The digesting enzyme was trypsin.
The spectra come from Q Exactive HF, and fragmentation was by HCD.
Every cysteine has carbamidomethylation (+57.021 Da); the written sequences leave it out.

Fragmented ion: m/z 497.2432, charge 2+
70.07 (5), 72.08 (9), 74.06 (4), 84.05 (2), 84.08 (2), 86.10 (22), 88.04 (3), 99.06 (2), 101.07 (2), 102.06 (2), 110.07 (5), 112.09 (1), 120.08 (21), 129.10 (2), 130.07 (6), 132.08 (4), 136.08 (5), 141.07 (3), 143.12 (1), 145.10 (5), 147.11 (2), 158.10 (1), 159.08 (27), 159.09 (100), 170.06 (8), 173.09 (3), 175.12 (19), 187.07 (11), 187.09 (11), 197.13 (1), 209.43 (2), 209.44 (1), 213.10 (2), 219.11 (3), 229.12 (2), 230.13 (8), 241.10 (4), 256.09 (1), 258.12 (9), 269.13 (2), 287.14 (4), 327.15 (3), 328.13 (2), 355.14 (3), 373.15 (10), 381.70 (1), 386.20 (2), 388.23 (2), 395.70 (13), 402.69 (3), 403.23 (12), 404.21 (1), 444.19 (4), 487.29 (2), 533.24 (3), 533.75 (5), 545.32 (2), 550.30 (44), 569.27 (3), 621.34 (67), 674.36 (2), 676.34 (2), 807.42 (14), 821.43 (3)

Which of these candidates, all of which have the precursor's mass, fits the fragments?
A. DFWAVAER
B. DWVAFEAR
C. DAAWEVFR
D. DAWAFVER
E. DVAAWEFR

Answer: D (DAWAFVER). Matches (b and y ions) = 1 for A, 1 for B, 6 for C, 9 for D and 1 for E.

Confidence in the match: almost certain
Identified fragments: W immonium (159.09); y5 (621.34); y4 (550.30); a2 (159.08); F immonium (120.08); y1 (175.12); y6 (807.42); y6-NH3++ (395.70); y3 (403.23); b2 (187.07); b3 (373.15); V immonium (72.08); int AW (258.12); int AW-CO (230.13); b4 (444.19); y2-NH3 (287.14); a1 (88.04); b3-H2O (355.14); int AF (219.11); E-H2O immonium (84.05); y3-NH3 (386.20); E immonium (102.06); int VE (229.12); y6++ (404.21); R-NH3 immonium (112.09)